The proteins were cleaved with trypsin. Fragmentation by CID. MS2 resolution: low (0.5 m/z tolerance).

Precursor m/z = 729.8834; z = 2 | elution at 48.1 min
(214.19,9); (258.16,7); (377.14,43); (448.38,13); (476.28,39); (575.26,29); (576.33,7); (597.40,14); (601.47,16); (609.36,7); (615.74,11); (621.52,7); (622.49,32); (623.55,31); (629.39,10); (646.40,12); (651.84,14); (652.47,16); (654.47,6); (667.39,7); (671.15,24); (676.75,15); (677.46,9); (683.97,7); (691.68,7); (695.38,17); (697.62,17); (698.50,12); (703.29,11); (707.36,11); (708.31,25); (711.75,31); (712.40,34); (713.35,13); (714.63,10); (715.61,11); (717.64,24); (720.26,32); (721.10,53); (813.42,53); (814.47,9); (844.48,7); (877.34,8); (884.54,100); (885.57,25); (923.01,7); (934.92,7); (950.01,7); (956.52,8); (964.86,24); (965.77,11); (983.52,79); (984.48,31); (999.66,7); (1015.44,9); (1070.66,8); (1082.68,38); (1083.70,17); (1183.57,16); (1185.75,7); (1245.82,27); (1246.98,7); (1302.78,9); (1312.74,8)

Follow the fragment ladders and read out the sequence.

At charge 2+, a precursor m/z of 729.8834 gives a neutral mass of 1457.752 Da.

Stepping through the y ions from the C-terminus, beginning from water plus a proton (19.018):
y 597.40: +578.38 = unidentified residues
y 813.42: +216.02 = a gap that fits D + T, or E + S (order open)
y 884.54: +71.12 = A
y 983.52: +98.98 = V
y 1082.68: +99.16 = V
y 1302.78: +220.10 = a gap that fits G + Y (order open)
Last y ion to whole peptide (MH+): 155.98 = V with the terminal +57.02

With a proton (1.007) as the starting point, the b ladder from the N-terminus reads:
b2 214.19: +213.18 = a gap that fits G + R, or N + V (order open)
b3 377.14: +162.95 = Y
b4 476.28: +99.14 = V
b5 575.26: +98.98 = V
b6 646.40: +71.14 = A
b 999.66: +353.26 = unidentified residues
b 1070.66: +71.00 = A
b 1183.57: +112.91 = L/I
b 1312.74: +129.17 = E
The last b ion falls 128.01 short of MH+ minus water, which corresponds to K/Q

The complement of y 1302.78 lies 57.20 from b 214.19: G
The complement of y 597.40 lies 137.29 from b 999.66: H

These steps get as far as [Carbamidomethyl]-VGYVVA{216.02}HALE(K/Q), leaving the gaps open. Mass does not tell L from I, so L stands for either.

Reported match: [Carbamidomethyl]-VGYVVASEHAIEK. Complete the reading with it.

- SE: calculated 216.075, observed 216.02
The whole peptide comes to 1457.751 Da, against 1457.752 measured.

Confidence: 90%
Annotated peaks:
* 884.54 = y8
* 983.52 = y9
* 721.10 = prec-H2O(2+)
* 813.42 = y7
* 377.14 = b3
* 476.28 = b4
* 1082.68 = y10
* 984.48 = y9 M+1
* 575.26 = b5
* 885.57 = y8 M+1
* 708.31 = y6-H2O
* 1083.70 = y10 M+1
* 1183.57 = b11
* 597.40 = y5
* 651.84 = y12(2+)
* 646.40 = b6
* 1302.78 = y12
* 814.47 = y7 M+1
* 214.19 = b2
* 1070.66 = b10
* 1312.74 = b12
* 576.33 = b5 M+1
* 999.66 = b9
* 258.16 = y2-H2O
* 844.48 = b8-H2O